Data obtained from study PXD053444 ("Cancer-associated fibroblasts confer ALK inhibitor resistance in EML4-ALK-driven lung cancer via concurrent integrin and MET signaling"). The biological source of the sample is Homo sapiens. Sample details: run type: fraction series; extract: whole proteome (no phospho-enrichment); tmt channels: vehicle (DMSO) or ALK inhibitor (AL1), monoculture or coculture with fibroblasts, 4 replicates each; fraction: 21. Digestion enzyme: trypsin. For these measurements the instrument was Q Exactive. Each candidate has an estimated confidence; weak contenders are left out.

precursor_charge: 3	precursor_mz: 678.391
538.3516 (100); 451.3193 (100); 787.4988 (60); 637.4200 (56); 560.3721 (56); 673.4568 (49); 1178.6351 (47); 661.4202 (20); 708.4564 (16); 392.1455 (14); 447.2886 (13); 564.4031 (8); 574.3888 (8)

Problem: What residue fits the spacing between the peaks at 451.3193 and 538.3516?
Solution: With a residue mass of 87.0320, serine (S) matches the gap of 87.0323.

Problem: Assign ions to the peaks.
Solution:
- 392.1455: FDE internal
- 447.2886: b2
- 451.3193: y1
- 538.3516: y2
- 560.3721: b3
- 637.4200: y3
- 673.4568: b4
- 708.4564: y4
- 787.4988: b5
- 1178.6351: b8

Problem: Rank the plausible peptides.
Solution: (tmtpro)-AALLNFDEFAVSK(tmtpro)
Reliability: very strong, 99%

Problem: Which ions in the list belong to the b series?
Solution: b2, b3, b4, b5 and b8.

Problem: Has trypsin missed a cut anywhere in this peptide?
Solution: No missed cleavages.

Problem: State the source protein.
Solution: FH1/FH2 domain-containing protein 1 (FHOD1, Q9Y613), residues 718 to 730.

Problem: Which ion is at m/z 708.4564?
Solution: The signal at m/z 708.4564 is annotated y4: the last 4 residues (AVSK), charge 1+.